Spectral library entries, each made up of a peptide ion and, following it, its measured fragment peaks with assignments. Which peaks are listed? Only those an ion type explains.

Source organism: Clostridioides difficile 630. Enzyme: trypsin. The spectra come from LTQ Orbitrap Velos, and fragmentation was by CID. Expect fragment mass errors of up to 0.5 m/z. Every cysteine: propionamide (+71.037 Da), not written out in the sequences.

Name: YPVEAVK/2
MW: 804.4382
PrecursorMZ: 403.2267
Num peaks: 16
147.0 7 y1
233.1 15 a2
261.1 16 b2
273.3 2 y5^2
317.2 4 y3
321.8 100 y6^2
360.3 3 b3
446.3 8 y4
447.4 2 y4+i
489.3 2 b4
545.4 62 y5
546.4 14 y5+i
642.4 73 y6
643.4 18 y6+i
659.4 9 b6
660.3 3 b6+i
Reliability: 99%

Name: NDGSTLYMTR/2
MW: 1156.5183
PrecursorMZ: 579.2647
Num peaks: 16
230.1 10 b2
276.1 5 y2
287.1 3 b3
374.1 9 b4
407.2 15 y3
475.3 4 b5
570.1 100 parent-H2O^2
588.3 3 b6
683.4 17 y5
734.3 5 b7-NH3
751.3 5 b7
767.4 4 y6-NH3
784.4 30 y6
865.4 3 b8-NH3
871.4 10 y7
928.5 37 y8
Reliability: 99%

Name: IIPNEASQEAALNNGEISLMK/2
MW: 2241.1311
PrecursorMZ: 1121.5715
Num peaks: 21
478.2 3 y4
891.5 4 y8
892.5 2 y8+i
982.5 2 b9
1005.5 10 y9
1006.5 5 y9+i
1008.7 100 y19^2
1053.4 5 b10
1054.5 1 b10+i
1189.7 7 y11
1190.6 4 y11+i
1237.6 7 b12
1238.6 4 b12+i
1260.7 6 y12
1261.7 4 y12+i
1389.8 3 y13
1390.8 2 y13+i
1605.0 4 y15
1606.0 2 y15+i
1765.0 2 b17
1765.9 2 b17+i
Reliability: 99%

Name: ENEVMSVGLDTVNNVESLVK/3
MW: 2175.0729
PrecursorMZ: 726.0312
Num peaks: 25
446.4 21 y4
451.8 8 y8^2
575.4 24 y5
588.2 9 b11^2
603.3 20 b5
609.5 12 y11^2
628.9 47 b12-H2O^2
672.3 10 b6-H2O
674.4 11 y6
690.3 10 b6
694.5 63 y13^2
787.6 63 y15^2
788.5 20 y7
789.4 27 b7
801.6 14 b15^2
828.4 9 b8-H2O
853.1 46 y16^2
900.5 8 b17-H2O^2
902.5 100 y8
903.5 26 y8+i
942.4 11 b9-NH3
957.2 48 b18-H2O^2
966.2 16 b18^2
1001.5 22 y9
1015.5 89 b19^2
Reliability: 99%

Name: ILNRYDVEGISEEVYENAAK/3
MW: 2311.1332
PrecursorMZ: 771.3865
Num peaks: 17
532.3 26 y5
587.6 37 b10^2
695.3 100 y6
696.3 23 y6+i
757.5 25 b6-H2O
760.1 69 b13^2
794.5 51 y7
809.7 60 b14^2
923.6 34 y8
946.6 43 b16-H2O^2
955.7 53 b16^2
1047.9 41 b18^2
1060.7 24 b9
1074.7 40 b19-H2O^2
1083.8 77 b19^2
1139.7 37 y10
1173.7 33 b10
Reliability: 99%

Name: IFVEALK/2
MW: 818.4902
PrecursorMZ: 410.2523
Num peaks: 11
120.1 2 F immonium
233.1 32 a2
260.3 2 y2
261.1 28 b2
360.2 2 b3
401.4 10 parent-H2O^2
460.3 7 y4
559.3 100 y5
560.3 5 b5
561.4 1 b5+i
706.4 20 y6
Reliability: 99%